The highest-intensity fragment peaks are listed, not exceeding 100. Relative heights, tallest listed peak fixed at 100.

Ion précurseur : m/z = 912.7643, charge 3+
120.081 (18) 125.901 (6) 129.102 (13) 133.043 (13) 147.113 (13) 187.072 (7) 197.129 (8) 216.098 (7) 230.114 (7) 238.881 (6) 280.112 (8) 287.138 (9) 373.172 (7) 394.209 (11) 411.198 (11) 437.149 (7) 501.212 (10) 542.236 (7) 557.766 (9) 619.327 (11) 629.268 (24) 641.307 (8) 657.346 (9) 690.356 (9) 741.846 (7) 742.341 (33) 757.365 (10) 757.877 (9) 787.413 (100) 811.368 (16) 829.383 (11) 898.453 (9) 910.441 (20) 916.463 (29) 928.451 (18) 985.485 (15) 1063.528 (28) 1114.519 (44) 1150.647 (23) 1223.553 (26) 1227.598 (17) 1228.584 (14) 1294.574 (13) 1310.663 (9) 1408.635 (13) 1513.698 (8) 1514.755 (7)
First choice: AYHEQISVGEITNAC[+57.0215]FEPANQMVK (prob. 99%)
Modified residues: carbamidomethylation on C15 | Molecular formula: C118H182N32O39S2 | Calculated monoisotopic mass: 2735.2683 Da | Bonds covered: 17 of 23 | Measured neutral mass: 2735.271 Da
Identified fragments: immonium F = 120.081; y1-H2O+ = 129.102; immonium C(cam) = 133.043; y1+ = 147.113; int(GE) = 187.072; int(TN) = 216.098; int(SVGE) = 373.172; y7++ = 394.209; int(PANQ) = 411.198; int(C[+57.0215]FE) = 437.149; b4+ = 501.212; int(PANQM) = 542.236; b10++ = 557.766; y5+ = 619.327; b5+ = 629.268; int(PANQMV) = 641.307; y6+ = 690.356; b6+ = 742.341; b14++ = 757.365; y7+ = 787.413; b7-H2O+ = 811.368; b7+ = 829.383; y8-H2O+ = 898.453; b8-H2O+ = 910.441; y8+ = 916.463; b8+ = 928.451; b9+ = 985.485; y9+ = 1063.528; b10+ = 1114.519; y10+ = 1223.553; b11+ = 1227.598; y11+ = 1294.574; b12-H2O+ = 1310.663; y12+ = 1408.635; b14+ = 1513.698

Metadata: Protein cleavage by trypsin. The instrument used was Q Exactive HF.